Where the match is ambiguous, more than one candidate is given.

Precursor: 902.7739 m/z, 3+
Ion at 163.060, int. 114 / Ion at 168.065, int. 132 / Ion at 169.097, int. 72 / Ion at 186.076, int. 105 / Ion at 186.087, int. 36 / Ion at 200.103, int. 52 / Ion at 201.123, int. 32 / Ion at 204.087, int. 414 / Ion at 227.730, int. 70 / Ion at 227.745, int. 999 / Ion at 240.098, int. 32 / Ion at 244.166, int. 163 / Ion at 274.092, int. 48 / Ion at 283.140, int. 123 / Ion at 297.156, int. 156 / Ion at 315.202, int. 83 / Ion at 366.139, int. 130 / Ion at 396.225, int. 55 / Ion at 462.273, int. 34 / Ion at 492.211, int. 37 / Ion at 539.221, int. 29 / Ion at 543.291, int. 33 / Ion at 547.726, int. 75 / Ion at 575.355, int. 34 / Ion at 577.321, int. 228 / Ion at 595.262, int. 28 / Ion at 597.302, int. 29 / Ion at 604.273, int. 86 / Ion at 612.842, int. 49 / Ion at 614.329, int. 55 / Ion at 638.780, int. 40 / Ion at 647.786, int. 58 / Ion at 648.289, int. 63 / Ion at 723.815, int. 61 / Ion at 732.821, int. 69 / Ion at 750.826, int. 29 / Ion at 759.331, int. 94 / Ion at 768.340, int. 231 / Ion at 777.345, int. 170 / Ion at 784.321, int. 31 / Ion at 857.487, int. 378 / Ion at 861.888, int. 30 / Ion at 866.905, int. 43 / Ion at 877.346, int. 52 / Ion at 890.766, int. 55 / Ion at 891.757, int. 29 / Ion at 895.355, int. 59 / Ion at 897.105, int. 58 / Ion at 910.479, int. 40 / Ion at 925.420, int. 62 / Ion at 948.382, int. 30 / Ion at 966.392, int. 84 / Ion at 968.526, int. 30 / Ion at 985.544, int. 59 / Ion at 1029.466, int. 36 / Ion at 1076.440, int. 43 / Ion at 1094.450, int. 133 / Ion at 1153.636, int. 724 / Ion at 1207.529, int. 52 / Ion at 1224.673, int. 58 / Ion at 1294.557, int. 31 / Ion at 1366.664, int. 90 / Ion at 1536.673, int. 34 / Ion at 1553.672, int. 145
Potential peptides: {"EEEAHGGGQAQLSSTAPAQPGQLFAPK": "99%"}
Monoisotopic mass: 2705.3045 Da | Error: -1.7 ppm | Explained intensity: 60% | Precursor neutral mass: 2705.300 Da
Peak identities: internal-AP = 169.097, internal-GQ = 186.087, internal-QA = 200.103, internal-LS = 201.123, y2 = 244.166, internal-QPG = 283.140, internal-PAQ = 297.156, y3 = 315.202, internal-PGQL = 396.225, y4 = 462.273, b11-NH3^2+ = 539.221, internal-PGQLF = 543.291, b11^2+ = 547.726, y5 = 575.355, y11^2+ = 577.321, b12-H2O^2+ = 595.262, b12^2+ = 604.273, y12^2+ = 612.842, internal-PGQLFA = 614.329, b13-H2O^2+ = 638.780, b13^2+ = 647.786, b13^2+ isotope = 648.289, b15-H2O^2+ = 732.821, b16-H2O^2+ = 768.340, b16^2+ = 777.345, y8 = 857.487, b9-H2O = 877.346, b9 = 895.355, prec-NH3^3+ = 897.105, b19^2+ = 925.420, b10-H2O = 948.382, b10 = 966.392, y9-NH3 = 968.526, y9 = 985.544, b11-H2O = 1076.440, b11 = 1094.450, y11 = 1153.636, b12 = 1207.529, y12 = 1224.673, b13 = 1294.557, b16 = 1553.672

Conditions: The protease used was trypsin. Ion dissociation was performed by HCD.